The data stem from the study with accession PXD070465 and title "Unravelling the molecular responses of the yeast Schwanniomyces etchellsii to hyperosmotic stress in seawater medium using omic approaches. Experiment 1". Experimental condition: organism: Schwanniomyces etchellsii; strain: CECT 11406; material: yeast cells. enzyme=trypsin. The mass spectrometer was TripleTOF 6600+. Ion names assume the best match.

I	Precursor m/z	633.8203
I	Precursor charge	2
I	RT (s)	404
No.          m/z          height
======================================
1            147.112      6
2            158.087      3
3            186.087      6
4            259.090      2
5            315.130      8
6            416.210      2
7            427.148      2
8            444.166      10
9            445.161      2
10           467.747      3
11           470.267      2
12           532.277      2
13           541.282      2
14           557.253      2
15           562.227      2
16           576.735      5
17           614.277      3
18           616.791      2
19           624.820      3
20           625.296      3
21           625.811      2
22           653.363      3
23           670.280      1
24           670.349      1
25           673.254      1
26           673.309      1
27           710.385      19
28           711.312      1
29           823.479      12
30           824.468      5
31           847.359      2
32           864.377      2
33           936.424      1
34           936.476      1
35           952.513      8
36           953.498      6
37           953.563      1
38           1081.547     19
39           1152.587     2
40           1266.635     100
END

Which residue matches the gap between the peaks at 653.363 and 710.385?
The gap equals 57.022 and corresponds to glycine (G), which has a residue mass of 57.021.

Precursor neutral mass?
Multiplying (m/z − 1.00728) by 2 gives a neutral mass of 1265.626 Da.

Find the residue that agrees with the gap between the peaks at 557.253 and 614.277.
The difference is 57.024, which corresponds to glycine (G), residue mass 57.021.

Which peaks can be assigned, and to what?
147.112 [y_1 +K], 653.363 [y_5], 710.385 [y_6 +G], 823.479 [y_7 +L], 952.513 [y_8 +E], 1081.547 [y_9 +E], 541.282 [y_9(2+)], 1152.587 [y_10 +A], 186.087 [b_2 +NA], 315.130 [b_3 +E], 444.166 [b_4 +E], 557.253 [b_5 +L], 614.277 [b_6 +G], 864.377 [b_8 +SY], 467.747 [y_8-18(2+)], 532.277 [y_9-18(2+)], 427.148 [b_4-17], 847.359 [b_8-17], 624.820 [parent-18(2+)], 625.296 [parent-17(2+)], 1266.635 [parent]

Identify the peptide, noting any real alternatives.
#1 NAEELGSYQKK [0.99]

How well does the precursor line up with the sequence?
Compared with the calculated m/z (633.8199), the error amounts to +0.7 ppm.